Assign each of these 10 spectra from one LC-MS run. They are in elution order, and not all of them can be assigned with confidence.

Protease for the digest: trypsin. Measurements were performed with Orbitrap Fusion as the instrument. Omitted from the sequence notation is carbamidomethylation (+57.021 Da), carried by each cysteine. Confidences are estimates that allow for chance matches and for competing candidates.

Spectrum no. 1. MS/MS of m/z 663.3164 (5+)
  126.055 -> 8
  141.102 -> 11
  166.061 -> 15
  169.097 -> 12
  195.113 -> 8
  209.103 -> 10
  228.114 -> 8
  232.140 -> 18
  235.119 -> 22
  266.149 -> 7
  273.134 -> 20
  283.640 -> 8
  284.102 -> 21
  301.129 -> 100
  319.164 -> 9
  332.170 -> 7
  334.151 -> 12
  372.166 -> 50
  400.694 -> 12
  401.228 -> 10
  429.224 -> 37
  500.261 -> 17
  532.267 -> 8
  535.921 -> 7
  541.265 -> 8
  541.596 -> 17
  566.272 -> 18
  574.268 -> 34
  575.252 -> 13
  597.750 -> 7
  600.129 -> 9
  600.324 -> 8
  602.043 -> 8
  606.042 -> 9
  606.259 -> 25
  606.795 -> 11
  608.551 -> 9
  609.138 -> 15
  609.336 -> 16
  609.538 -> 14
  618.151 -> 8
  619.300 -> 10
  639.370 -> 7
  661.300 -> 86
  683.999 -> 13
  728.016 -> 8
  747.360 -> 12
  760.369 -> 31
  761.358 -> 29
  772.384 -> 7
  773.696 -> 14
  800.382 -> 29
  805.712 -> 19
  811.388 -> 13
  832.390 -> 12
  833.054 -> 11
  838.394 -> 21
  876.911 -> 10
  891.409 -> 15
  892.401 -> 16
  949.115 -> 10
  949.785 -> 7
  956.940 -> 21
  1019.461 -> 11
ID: YHAPPPHPPPAHTPHQHHQQQMVSGGNNGR as its M+1 isotope (90%)
Modified residues: none; Molecular formula: C143H207N51O40S; Bond coverage: 11 of 29; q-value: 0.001
Peak annotations: 141.102 [int AP-CO], 169.097 [int AP], 195.113 [int PP], 209.103 [int HA], 232.140 [y2], 235.119 [int PH], 266.149 [int APP], 273.134 [a2], 283.640 [b5++], 301.129 [b2], 332.170 [int PPH], 372.166 [b3], 400.694 [b7++], 429.224 [int PPPH], 500.261 [int PPPAH], 566.272 [b5], 574.268 [y6], 661.300 [y7], 760.369 [y8], 772.384 [a7], 800.382 [b7], 805.712 [y22+++], 891.409 [y9], 1019.461 [y10]

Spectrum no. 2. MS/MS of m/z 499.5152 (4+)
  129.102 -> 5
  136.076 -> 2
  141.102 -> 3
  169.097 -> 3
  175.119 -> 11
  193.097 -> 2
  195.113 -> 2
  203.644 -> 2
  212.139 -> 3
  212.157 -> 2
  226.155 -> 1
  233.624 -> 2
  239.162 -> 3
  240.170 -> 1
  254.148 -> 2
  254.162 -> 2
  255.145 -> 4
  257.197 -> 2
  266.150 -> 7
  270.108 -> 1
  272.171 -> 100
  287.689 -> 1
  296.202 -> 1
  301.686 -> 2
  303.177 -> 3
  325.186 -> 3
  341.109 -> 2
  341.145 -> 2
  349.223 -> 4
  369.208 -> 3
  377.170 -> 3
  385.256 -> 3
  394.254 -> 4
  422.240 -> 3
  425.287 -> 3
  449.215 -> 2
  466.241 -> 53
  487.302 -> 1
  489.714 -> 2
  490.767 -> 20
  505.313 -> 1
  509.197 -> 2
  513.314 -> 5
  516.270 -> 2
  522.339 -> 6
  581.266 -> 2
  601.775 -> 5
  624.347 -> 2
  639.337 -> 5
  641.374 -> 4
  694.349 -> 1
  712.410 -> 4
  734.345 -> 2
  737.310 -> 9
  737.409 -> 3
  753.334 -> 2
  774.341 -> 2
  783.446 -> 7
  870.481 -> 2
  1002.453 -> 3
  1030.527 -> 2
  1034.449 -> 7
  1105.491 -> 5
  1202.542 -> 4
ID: KKPPAPAGN[Ammonia-loss]GELDPPRDPR (25%)
Peak annotations: 129.102 [b2++], 175.119 [y1], 226.155 [b4++], 240.170 [b2-NH3], 254.162 [y2-H2O], 255.145 [y2-NH3], 257.197 [b2], 266.150 [int PPA], 272.171 [y2], 301.686 [b6-NH3++], 341.109 [int GN[Ammonia-loss]GE], 369.208 [y6++], 466.241 [int DPPR], 505.313 [b5-NH3], 509.197 [int PAGN[Ammonia-loss]GE], 522.339 [b5], 737.409 [y6], 1030.527 [b11]

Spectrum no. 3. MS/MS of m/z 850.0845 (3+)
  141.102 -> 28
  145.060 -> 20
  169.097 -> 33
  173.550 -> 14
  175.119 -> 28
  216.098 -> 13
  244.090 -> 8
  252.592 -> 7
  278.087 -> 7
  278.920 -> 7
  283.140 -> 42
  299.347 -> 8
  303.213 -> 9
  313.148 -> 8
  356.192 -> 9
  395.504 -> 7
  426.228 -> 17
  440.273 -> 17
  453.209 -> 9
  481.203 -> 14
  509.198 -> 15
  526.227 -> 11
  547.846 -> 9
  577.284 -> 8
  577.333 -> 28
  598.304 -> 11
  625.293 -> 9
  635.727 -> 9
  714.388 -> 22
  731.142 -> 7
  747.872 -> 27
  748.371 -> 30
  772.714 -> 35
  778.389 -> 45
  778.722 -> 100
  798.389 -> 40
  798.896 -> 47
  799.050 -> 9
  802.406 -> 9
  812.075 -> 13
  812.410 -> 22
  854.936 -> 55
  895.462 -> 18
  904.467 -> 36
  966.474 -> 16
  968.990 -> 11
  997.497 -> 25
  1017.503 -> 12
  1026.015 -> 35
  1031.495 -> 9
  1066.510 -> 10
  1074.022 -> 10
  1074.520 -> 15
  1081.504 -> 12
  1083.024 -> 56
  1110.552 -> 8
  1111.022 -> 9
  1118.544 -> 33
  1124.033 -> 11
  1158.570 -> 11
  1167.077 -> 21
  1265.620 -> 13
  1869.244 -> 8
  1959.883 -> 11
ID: none found

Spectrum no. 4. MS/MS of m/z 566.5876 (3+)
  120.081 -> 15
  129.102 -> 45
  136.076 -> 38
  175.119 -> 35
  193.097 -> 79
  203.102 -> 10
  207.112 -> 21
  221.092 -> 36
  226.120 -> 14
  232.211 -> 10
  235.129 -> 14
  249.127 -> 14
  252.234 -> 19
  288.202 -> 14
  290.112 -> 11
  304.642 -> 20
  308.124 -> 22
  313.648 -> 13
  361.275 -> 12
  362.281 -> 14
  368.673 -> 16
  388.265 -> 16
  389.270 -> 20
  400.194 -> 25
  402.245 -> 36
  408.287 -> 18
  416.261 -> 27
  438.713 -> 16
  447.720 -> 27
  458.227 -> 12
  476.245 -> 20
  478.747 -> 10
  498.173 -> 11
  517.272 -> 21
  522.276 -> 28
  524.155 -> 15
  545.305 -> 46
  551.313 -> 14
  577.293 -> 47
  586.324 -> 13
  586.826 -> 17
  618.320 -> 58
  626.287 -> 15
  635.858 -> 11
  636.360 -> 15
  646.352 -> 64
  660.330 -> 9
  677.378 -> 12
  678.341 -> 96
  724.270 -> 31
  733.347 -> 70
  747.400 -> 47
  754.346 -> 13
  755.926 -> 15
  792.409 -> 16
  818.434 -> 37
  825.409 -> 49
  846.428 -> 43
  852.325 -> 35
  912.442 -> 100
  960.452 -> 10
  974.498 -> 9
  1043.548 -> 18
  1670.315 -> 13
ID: SRSS[Phospho]PEQLDTDLNR (60%); S[Phospho]RSSPEQLDTDLNR (20%); SRS[Phospho]SPEQLDTDLNR (15%)
Same sequence; the site is what is uncertain.
Peak annotations (best match): 175.119 [y1], 249.127 [b5-H3PO4++], 313.648 [b6-H3PO4++], 400.194 [b4-H3PO4], 402.245 [y3], 458.227 [int QLDT], 478.747 [y8-H2O++], 498.173 [b4], 517.272 [y4], 618.320 [y5], 626.287 [b6-H3PO4], 724.270 [b6], 733.347 [y6], 754.346 [b7-H3PO4], 846.428 [y7], 852.325 [b7], 974.498 [y8]

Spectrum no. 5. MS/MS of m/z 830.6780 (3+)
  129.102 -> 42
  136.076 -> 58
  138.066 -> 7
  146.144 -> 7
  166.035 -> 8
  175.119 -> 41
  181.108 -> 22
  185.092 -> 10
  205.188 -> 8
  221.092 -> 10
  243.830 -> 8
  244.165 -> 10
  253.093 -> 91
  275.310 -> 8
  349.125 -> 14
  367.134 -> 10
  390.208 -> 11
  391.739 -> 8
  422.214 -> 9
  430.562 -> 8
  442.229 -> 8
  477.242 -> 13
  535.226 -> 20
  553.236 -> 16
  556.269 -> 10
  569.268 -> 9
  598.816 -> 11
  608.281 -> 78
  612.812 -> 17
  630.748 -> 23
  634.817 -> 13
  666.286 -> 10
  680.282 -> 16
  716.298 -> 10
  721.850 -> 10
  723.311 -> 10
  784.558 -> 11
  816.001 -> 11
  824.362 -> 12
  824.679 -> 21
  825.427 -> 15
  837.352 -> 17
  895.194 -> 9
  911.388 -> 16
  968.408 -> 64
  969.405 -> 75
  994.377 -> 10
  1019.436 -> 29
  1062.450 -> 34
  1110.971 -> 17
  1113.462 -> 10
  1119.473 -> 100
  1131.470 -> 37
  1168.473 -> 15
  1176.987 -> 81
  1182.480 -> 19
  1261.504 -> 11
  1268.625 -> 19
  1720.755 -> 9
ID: not identified

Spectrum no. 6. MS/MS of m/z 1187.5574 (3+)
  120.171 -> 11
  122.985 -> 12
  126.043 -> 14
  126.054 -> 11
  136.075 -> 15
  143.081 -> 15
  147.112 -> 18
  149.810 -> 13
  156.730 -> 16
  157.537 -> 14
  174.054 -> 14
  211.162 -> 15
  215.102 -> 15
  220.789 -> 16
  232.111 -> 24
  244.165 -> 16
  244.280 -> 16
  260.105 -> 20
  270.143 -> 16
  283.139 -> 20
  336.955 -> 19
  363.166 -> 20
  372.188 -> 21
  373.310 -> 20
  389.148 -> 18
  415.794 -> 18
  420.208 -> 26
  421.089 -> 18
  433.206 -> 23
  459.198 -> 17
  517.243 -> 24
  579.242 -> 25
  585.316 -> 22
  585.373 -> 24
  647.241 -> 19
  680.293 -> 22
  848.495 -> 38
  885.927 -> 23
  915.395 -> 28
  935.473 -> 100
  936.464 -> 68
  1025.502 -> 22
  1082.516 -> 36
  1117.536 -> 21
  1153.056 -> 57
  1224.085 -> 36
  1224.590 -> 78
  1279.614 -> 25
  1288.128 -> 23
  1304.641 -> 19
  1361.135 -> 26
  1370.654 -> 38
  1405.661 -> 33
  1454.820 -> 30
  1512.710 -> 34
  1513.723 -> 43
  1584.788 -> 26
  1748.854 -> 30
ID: AAATGYDTAYQAAAATQAAAHAHAHAAAAAASAYDASK as its M+1 isotope (90%)
Modified residues: none; Molecular formula: C152H227N47O53; Bond coverage: 11 of 37; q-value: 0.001
Peak annotations: 136.075 [Imm-Y], 143.081 [b2], 147.112 [y1], 283.139 [y5-H2O++], 363.166 [int AYQ], 372.188 [b5], 420.208 [y4], 433.206 [y9-H2O++], 517.243 [b6-H2O], 1025.502 [y11], 1117.536 [y24++], 1153.056 [y25++], 1224.085 [y27++], 1224.590 [y27++ M+1], 1279.614 [y28-NH3++], 1288.128 [y28++], 1304.641 [y14], 1361.135 [y29-NH3++], 1512.710 [y16], 1513.723 [y16 M+1]

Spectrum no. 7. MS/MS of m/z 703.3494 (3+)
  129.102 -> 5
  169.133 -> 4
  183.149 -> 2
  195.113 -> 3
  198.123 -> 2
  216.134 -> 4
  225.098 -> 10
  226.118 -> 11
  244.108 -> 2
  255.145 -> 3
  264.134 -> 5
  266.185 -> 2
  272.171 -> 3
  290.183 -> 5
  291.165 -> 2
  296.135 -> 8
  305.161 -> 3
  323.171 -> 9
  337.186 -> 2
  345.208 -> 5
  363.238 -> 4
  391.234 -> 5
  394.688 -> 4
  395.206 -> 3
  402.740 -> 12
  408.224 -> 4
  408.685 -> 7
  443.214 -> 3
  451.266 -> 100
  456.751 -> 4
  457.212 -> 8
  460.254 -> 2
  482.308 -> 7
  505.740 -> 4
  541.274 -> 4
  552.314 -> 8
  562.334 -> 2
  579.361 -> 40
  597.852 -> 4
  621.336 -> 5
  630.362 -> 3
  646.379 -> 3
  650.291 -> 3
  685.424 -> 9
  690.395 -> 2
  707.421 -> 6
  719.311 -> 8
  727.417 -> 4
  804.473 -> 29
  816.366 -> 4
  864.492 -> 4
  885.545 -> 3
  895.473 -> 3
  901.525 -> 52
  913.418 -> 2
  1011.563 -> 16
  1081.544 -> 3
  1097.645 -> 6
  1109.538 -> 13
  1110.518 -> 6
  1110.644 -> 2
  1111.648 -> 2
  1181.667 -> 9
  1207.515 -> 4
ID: SKDPSGAFSRFCTSPPIPR as its M+1 isotope (60%)
Peak annotations: 198.123 [b2-H2O], 216.134 [b2], 255.145 [y2-NH3], 272.171 [y2], 290.183 [y5++], 482.308 [y4], 562.334 [y5-NH3], 579.361 [y5]

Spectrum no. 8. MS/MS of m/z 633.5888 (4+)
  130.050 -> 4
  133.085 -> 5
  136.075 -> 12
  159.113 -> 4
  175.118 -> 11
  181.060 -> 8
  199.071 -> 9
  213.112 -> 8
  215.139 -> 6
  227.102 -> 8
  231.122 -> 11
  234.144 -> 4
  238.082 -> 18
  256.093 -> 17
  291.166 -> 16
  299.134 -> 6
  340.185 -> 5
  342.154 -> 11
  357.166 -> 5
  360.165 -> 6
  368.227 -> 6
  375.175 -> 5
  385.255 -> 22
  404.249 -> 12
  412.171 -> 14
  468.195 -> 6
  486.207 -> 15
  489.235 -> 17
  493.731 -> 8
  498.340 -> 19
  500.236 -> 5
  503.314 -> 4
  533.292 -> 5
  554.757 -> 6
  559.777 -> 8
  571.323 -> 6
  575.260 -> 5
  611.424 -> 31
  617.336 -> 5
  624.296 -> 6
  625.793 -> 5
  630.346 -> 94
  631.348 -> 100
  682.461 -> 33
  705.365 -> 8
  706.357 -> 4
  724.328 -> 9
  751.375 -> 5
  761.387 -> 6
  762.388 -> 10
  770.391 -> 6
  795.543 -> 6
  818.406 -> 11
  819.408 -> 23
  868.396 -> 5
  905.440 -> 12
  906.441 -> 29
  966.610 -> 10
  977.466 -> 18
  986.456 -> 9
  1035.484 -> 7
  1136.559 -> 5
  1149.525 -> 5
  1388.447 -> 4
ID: PAYHSTLTDYTQSVGNLALLPIR as its M+1 isotope (99%)
Modified residues: none; Molecular formula: C114H180N30O35; Bond coverage: 11 of 22; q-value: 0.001
Peak annotations: 136.075 [Imm-Y], 175.118 [y1], 368.227 [y3-NH3], 385.255 [y3], 493.731 [b9++], 498.340 [y4], 575.260 [b10++], 611.424 [y5], 625.793 [b11++], 682.461 [y6], 724.328 [b13-H2O++], 770.391 [b7], 795.543 [y7], 868.396 [b16++], 966.610 [y9], 986.456 [b9], 1149.525 [b10]

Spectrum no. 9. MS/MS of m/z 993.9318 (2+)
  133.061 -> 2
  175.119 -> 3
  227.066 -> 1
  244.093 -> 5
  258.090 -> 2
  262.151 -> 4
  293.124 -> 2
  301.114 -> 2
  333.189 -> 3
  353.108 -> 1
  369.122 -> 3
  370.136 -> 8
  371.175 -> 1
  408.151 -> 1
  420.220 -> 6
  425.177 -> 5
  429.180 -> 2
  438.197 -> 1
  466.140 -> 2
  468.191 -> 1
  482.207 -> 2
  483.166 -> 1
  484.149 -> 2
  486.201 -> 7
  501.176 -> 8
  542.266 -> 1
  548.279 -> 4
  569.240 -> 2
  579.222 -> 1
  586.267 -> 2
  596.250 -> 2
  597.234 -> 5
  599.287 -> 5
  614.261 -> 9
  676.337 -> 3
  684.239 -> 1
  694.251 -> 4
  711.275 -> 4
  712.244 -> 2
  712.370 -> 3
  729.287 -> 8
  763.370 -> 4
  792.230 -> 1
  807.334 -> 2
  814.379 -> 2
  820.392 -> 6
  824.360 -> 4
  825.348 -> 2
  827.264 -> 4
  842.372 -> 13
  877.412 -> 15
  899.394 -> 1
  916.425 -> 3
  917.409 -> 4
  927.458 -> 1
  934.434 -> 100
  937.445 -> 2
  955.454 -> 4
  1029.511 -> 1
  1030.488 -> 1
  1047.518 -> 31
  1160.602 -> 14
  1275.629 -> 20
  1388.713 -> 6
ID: DQGS[Phospho]MLDLIGGGSQQSASR (99%)
Modified residues: phosphorylation on S4; Molecular formula: C75H128N25O34PS; Bond coverage: 16 of 18; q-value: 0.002
Peak annotations: 175.119 [y1], 227.066 [b2-NH3], 244.093 [b2], 262.151 [y2], 301.114 [b3], 333.189 [y3], 370.136 [b4-H3PO4], 420.220 [y4], 501.176 [b5-H3PO4], 548.279 [y5], 614.261 [b6-H3PO4], 676.337 [y6], 684.239 [a6], 712.244 [b6], 729.287 [b7-H3PO4], 763.370 [y7], 820.392 [y8], 827.264 [b7], 842.372 [b8-H3PO4], 877.412 [y9], 916.425 [y10-H2O], 917.409 [y10-NH3], 934.434 [y10], 955.454 [b9-H3PO4], 1029.511 [y11-H2O], 1030.488 [y11-NH3], 1047.518 [y11], 1160.602 [y12], 1275.629 [y13], 1388.713 [y14]

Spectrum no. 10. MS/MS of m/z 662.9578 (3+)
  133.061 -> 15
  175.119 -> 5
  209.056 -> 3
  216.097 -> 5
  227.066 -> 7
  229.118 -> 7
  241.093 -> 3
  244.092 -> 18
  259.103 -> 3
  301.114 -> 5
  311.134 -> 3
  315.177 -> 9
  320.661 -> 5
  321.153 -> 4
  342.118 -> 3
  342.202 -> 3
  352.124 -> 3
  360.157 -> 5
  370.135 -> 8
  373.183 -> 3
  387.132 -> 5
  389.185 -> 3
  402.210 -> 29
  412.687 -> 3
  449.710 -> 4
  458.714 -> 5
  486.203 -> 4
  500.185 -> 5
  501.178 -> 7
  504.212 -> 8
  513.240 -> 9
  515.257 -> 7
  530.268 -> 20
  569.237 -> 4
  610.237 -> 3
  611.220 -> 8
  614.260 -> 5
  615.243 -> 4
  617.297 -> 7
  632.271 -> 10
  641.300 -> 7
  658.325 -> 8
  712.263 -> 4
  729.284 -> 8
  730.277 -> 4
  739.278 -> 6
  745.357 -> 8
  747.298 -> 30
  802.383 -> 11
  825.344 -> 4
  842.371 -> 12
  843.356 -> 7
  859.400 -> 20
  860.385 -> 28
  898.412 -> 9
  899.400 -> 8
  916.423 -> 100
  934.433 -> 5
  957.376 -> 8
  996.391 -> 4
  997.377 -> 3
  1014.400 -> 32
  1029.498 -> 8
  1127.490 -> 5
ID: DQGSMLDLIGGGSQQSAS[Phospho]R (98%)
Modified residues: phosphorylation on S18; Molecular formula: C75H128N25O34PS; Bond coverage: 10 of 18; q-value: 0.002
Peak annotations: 175.119 [y1], 216.097 [a2], 227.066 [b2-NH3], 229.118 [int LD], 244.092 [b2], 259.103 [int GGGS], 301.114 [b3], 315.177 [y3-H3PO4], 342.118 [y2], 342.202 [int LDL], 360.157 [int MLD], 370.135 [b4-H2O], 373.183 [y7-H3PO4++], 389.185 [int GSML], 402.210 [y4-H3PO4], 458.714 [y10-H3PO4++], 500.185 [y4], 501.178 [b5-H2O], 515.257 [y11-H3PO4++], 530.268 [y5-H3PO4], 610.237 [y5-H2O], 611.220 [y5-NH3], 614.260 [b6-H2O], 615.243 [b6-NH3], 632.271 [b6], 658.325 [y6-H3PO4], 729.284 [b7-H2O], 730.277 [b7-NH3], 739.278 [y6-NH3], 745.357 [y7-H3PO4], 747.298 [b7], 802.383 [y8-H3PO4], 842.371 [b8-H2O], 843.356 [b8-NH3], 859.400 [y9-H3PO4], 860.385 [b8], 916.423 [y10-H3PO4], 957.376 [y9], 996.391 [y10-H2O], 997.377 [y10-NH3], 1014.400 [y10], 1029.498 [y11-H3PO4], 1127.490 [y11]